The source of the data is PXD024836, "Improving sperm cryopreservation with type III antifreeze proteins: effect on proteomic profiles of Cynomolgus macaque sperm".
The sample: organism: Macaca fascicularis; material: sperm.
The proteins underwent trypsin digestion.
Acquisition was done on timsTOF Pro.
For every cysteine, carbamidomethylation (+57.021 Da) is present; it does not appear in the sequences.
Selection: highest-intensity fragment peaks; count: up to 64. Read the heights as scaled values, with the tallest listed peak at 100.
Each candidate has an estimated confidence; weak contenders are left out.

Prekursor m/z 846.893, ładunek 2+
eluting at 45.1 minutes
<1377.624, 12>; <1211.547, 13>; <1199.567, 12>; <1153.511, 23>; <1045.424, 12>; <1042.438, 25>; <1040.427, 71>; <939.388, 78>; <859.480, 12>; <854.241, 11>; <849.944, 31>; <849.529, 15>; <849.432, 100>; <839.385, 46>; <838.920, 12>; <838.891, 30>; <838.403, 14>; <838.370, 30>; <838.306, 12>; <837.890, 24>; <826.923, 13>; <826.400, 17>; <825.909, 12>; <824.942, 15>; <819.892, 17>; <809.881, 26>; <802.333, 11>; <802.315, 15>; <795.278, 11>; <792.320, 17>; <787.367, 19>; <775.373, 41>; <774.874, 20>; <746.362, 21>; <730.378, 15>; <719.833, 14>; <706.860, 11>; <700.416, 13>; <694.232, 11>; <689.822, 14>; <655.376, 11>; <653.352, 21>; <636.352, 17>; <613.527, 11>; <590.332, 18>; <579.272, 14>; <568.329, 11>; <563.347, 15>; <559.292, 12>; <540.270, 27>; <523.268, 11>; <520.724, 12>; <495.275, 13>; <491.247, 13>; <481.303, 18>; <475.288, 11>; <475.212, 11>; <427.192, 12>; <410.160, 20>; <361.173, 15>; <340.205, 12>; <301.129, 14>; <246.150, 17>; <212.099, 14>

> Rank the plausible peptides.
GSGPQLLTHYYDDAR
Estimated confidence: confident
Lower-ranked matches: nothing close

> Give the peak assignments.
- y2, 246.150
- y6, 802.333
- y7, 939.388
- y8, 1040.427
- y8^2, 520.724
- y9, 1153.511
- y12^2, 746.362
- y13^2, 774.874
- b5, 427.192
- b6, 540.270
- b7, 653.352
- y11-17, 1377.624
- y14-17^2, 809.881
- b5-17, 410.160
- b11-18, 1199.567
- p-18^2, 837.890
- p-17^2, 838.403

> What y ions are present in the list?
y2, y6, y7, y8, y9, y12 and y13.